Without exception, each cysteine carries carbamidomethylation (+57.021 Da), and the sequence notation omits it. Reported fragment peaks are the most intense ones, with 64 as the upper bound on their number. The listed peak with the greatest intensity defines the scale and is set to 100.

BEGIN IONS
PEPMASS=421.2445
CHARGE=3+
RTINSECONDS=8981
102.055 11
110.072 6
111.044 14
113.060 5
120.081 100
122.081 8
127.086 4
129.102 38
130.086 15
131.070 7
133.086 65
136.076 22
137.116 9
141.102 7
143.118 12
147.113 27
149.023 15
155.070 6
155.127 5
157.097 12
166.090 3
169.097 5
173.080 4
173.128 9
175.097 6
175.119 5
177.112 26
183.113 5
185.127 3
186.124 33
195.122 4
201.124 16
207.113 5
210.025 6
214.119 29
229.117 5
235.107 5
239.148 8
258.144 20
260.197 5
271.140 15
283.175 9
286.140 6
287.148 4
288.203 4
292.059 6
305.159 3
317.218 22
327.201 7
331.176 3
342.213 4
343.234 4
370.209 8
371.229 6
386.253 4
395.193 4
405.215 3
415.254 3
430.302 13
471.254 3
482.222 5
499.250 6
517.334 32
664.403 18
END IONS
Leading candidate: NVGVEVFSLGIK [0.99]
Modified residues: none; Calculated monoisotopic mass: 1260.7078 Da; Precursor error: +3.1 ppm; Bond coverage: 10 of 11; Protein: Collagen alpha-1(XII) chain (COL12A1, Q99715); Location: 266-277; Species: Homo sapiens; Neutral mass: 1260.712 Da; Order not fixed by the main ion series: N1-V2
Annotation:
mz,ion
147.113,y1 +K
260.197,y2 +I
317.218,y3 +G
430.302,y4 +L
517.334,y5 +S
664.403,y6 +F
214.119,b2 +NV
271.140,b3 +G
370.209,b4 +V
499.250,b5 +E
129.102,y1-H2O
130.086,y1-NH3
482.222,b5-NH3
186.124,a2
342.213,a4
471.254,a5
157.097,internal VG
173.128,internal SL-CO
183.113,internal SL-H2O
201.124,internal SL
207.113,internal FS-CO
229.117,internal VE
235.107,internal FS
258.144,internal SLG
286.140,internal GVE
371.229,internal SLGI
405.215,internal FSLG
102.055,imm. E
120.081,imm. F

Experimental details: The specimen is from Homo sapiens. Recorded for this sample: material: breast tumour tissue (FFPE) spiked with super-SILAC mix. Digestion of the proteins employed trypsin. The fragments were produced by HCD.